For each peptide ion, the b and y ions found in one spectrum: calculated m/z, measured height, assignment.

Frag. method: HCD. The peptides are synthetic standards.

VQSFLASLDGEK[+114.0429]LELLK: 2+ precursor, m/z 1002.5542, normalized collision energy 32
147.113 [14] y1
228.134 [62] b2
260.197 [12] y2
315.166 [35] b3
373.281 [15] y3
462.235 [11] b4
502.324 [12] y4
615.408 [16] y5
646.356 [7] b6
857.545 [18] y6
888.991 [7] y15²⁺
1043.609 [57] y8
1158.636 [63] y9
1271.721 [36] y10
1358.753 [100] y11
1429.790 [92] y12
1542.874 [36] y13
1689.942 [8] y14
1776.974 [18] y15

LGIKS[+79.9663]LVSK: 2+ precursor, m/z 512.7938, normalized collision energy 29
147.113 [65] y1
171.113 [12] b2
234.145 [100] y2
333.213 [7] y3
412.292 [15] b4
427.741 [21] y7²⁺
446.297 [11] y4
456.252 [77] y8²⁺
613.296 [10] y5
741.391 [18] y6
791.443 [28] b7
878.475 [7] b8
911.496 [23] y8

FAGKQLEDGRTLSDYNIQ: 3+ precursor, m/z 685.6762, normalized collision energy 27
147.076 [88] y1
219.113 [4] b2
260.160 [20] y2
404.229 [4] b4
532.288 [5] b5
551.786 [2] b10²⁺
645.372 [4] b6
658.852 [5] b12²⁺
702.367 [4] b13²⁺
759.881 [42] b14²⁺
774.414 [3] b7
841.413 [23] b15²⁺
889.441 [10] b8
898.434 [100] b16²⁺
946.463 [8] b9
954.477 [3] y17²⁺
954.976 [26] b17²⁺

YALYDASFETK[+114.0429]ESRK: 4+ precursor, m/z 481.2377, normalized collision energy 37
147.113 [33] y1
235.108 [100] b2
303.214 [8] y2
348.192 [41] b3
380.200 [6] y8³⁺
381.217 [16] y5²⁺
390.246 [47] y3
431.741 [64] y6²⁺
496.262 [43] y7²⁺
511.255 [16] b4
519.289 [69] y4
569.796 [40] y8²⁺
613.312 [33] y9²⁺
626.282 [18] b5
648.831 [8] y10²⁺
706.344 [10] y11²⁺
761.426 [53] y5
862.474 [75] y6
991.517 [44] y7
1138.585 [11] y8

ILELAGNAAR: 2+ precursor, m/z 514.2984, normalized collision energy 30
175.119 [3] y1
227.175 [50] b2
246.156 [3] y2
280.151 [3] y6²⁺
317.193 [3] y3
336.693 [2] y7²⁺
356.218 [35] b3
431.236 [5] y4
457.756 [1] y9²⁺
469.302 [3] b4
488.258 [47] y5
559.295 [64] y6
672.379 [50] y7
801.421 [100] y8
914.505 [15] y9

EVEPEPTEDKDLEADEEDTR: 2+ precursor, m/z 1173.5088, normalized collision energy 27
229.118 [7] b2
276.167 [39] y2
358.161 [4] b3
391.194 [4] y3
584.256 [4] b5
649.279 [18] y5
764.306 [4] y6
835.343 [7] y7
881.884 [39] y15²⁺
964.385 [7] y8
994.932 [100] y17²⁺
1059.453 [14] y18²⁺
1077.469 [11] y9
1192.496 [7] y10
1269.548 [4] b11
1320.591 [7] y11
1435.618 [7] y12
1697.739 [4] b15
1762.761 [11] y15
1988.857 [4] y17

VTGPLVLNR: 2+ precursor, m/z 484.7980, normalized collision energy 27
175.119 [4] y1
201.123 [55] b2
258.145 [1] b3
289.162 [12] y2
307.703 [2] y5²⁺
355.198 [1] b4
356.229 [96] y6²⁺
384.740 [70] y7²⁺
402.246 [65] y3
435.264 [30] y8²⁺
468.282 [8] b5
501.314 [47] y4
567.350 [3] b6
614.398 [19] y5
711.451 [21] y6
768.473 [100] y7
869.520 [27] y8